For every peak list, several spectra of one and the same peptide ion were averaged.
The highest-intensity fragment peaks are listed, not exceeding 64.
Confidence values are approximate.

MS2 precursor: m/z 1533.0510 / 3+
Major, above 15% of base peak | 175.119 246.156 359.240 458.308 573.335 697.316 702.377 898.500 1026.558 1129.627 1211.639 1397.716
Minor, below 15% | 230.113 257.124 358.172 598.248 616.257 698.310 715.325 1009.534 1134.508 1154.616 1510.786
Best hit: EETQQVYQQMLEC(cam)TDIAFLTLDDEDALWGQQPVEDVIAR
Confidence: good, 90%
Other possibilities: -
Chemical formula: C199H306N50O71S2; Calculated monoisotopic mass: 4596.1312 Da; Bonds covered: 14 of 38; Protein: 2-dehydro-3-deoxygluconokinase (kdgK, P37647); Protein positions: 178-216; Order not shown by the fragments: E1-Q5, Y7-Q9, M10-L27, P32-V33
Peak annotations: y8 (898.50), y11 (1211.64), y2 (246.16), y12 (1397.72), y1 (175.12), y4 (458.31), y9 (1026.56), y3 (359.24), y5 (573.34), b6-H2O (697.32), y6 (702.38), b6 (715.33), y9-NH3 (1009.53), b5-H2O (598.25), y10 (1154.62), b5 (616.26), b6-H2O isotope (698.31), internal-TQ (230.11), internal-TQQ (358.17), internal-QQ (257.12), b9 (1134.51)

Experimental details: The origin of the sample is Escherichia coli. Fragmentation by HCD.